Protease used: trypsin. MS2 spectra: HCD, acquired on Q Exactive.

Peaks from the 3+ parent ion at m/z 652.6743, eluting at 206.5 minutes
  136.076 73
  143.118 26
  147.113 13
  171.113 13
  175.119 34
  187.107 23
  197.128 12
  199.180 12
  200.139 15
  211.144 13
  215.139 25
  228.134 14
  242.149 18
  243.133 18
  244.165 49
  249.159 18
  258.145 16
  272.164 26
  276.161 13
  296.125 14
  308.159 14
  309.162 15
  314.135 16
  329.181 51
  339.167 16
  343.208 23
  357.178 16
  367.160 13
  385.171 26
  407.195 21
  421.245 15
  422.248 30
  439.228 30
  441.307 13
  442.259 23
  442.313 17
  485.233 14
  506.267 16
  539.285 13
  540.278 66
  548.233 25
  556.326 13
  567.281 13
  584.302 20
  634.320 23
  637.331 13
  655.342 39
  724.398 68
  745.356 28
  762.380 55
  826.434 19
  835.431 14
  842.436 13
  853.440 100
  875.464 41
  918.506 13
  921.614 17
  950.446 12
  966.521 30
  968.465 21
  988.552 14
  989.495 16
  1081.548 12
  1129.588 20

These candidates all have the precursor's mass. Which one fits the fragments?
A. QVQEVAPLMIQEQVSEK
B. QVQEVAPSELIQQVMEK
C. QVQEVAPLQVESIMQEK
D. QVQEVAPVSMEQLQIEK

Selected: B, QVQEVAPSELIQQVMEK. Count the b and y ions that match: 6 for A, 13 for B, 6 for C and 6 for D.

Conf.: near certain, 99%
Peak assignments: 147.11 y1 | 200.14 a2 | 228.13 b2 | 258.15 y2-18 | 296.13 int PSE-18 | 314.14 int PSE | 339.17 b3-17 | 357.18 int VQE | 385.17 int APSE | 407.20 y3 | 485.23 b4 | 506.27 y4 | 567.28 b5-17 | 584.30 b5 | 634.32 y5 | 637.33 b6-18 | 655.34 b6 | 745.36 y6-17 | 762.38 y6 | 875.46 y7 | 950.45 b9-18 | 968.47 b9 | 988.55 y8 | 1081.55 b10